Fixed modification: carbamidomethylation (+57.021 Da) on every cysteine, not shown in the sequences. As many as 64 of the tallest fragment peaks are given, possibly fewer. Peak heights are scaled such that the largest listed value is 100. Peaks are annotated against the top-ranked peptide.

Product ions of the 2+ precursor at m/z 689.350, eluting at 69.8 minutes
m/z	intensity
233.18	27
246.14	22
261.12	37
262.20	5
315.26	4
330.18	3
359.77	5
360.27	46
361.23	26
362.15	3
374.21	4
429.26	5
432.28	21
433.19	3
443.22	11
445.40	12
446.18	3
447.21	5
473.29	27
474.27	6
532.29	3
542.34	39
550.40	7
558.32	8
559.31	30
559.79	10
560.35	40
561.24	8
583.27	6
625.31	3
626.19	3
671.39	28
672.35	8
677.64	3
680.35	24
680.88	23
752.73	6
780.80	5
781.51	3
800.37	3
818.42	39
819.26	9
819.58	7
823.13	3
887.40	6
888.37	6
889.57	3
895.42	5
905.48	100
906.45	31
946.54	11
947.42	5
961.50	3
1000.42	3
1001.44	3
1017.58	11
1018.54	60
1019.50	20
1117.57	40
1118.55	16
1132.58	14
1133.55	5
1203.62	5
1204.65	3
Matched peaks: {"y2": 246.14, "y3": 361.23, "y4": 432.28, "y7": 818.42, "y8": 905.48, "y9": 1018.54, "y10": 1117.57, "y10^2+": 559.31, "b2": 261.12, "b3": 360.27, "b4": 473.29, "b8": 946.54, "b9": 1017.58, "b10": 1132.58, "b11": 1203.62, "y8-18": 887.40, "b5-18": 542.34, "a2": 233.18, "a4": 445.40, "y5 or b5": 560.35, "b6-18 or y6-18": 671.39, "p-18^2+": 680.35, "y3 isotope": 362.15, "y4 isotope": 433.19, "b4 isotope": 474.27, "y7 isotope": 819.26, "y8 isotope": 906.45, "b8 isotope": 947.42, "y9 isotope": 1019.50, "y10 isotope": 1118.55, "b10 isotope": 1133.55, "b11 isotope": 1204.65}
Possible peptides:
  FIVLSEEQADAR (prob. 99%)
Modifications: none
Share of listed intensity explained: 81%
Cleavages seen: 8 of 11
Observed mass: 1376.685 Da
Order not fixed by the main ion series: F1-I2, E6-Q8

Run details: Taxonomy: Prymnesium parvum. Sample conditions: strain: 12B1; material: lyophilized cell pellet; extract: tryptic peptides (urea/SDS lysate). For digestion, trypsin was used. The fragmentation method was CID, and the measurements were made on Orbitrap Fusion. Fragment tolerance: 0.5 m/z.